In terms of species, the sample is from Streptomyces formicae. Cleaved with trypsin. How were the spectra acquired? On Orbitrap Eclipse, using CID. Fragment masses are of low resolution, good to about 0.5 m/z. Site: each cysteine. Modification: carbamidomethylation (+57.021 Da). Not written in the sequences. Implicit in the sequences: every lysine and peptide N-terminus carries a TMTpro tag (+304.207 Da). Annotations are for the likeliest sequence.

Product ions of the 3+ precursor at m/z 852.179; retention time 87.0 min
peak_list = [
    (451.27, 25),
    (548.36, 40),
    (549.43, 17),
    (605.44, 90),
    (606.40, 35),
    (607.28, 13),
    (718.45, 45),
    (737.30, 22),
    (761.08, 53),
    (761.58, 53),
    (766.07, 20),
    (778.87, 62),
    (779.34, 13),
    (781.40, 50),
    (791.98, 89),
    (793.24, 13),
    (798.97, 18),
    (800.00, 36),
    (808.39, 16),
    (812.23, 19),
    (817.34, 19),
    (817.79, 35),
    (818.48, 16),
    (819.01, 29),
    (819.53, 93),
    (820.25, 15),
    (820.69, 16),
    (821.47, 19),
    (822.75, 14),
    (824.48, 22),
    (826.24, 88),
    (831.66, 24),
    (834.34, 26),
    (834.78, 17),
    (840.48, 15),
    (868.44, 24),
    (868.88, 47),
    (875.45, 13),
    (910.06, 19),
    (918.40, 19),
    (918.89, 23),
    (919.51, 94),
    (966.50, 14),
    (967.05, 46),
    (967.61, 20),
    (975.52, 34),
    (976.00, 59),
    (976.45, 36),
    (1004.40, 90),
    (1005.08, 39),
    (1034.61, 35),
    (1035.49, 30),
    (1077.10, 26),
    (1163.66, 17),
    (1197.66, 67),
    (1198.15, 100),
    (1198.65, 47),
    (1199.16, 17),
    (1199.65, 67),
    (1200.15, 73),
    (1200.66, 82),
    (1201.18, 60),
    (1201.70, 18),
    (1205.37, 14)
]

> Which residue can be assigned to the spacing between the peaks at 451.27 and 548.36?
They sit 97.09 apart, and that matches proline (P) (residue mass 97.05).

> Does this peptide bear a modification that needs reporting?
The answer is no.

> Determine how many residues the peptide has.
Number of residues: 16.

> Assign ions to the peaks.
{"451.27": "y1 +K", "548.36": "y2 +P", "605.44": "y3 +G", "718.45": "y4 +L", "819.53": "y5 +T", "761.08": "y9^2+", "919.51": "b6", "1034.61": "b7 +D", "868.88": "b11^2+", "918.89": "b12^2+ +T", "976.00": "b13^2+ +L", "1004.40": "b14^2+ +G", "549.43": "y2 isotope", "606.40": "y3 isotope"}

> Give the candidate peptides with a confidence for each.
GMNQLADAVKVTLGPK
Confidence in the match: 99%
Could also be: -

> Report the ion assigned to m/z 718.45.
Ion y4 is the peak at m/z 718.45: the last 4 residues (LGPK), charge 1+.

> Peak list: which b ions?
b6, b7, b11, b12, b13 and b14.

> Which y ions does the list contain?
y1, y2, y3, y4, y5 and y9.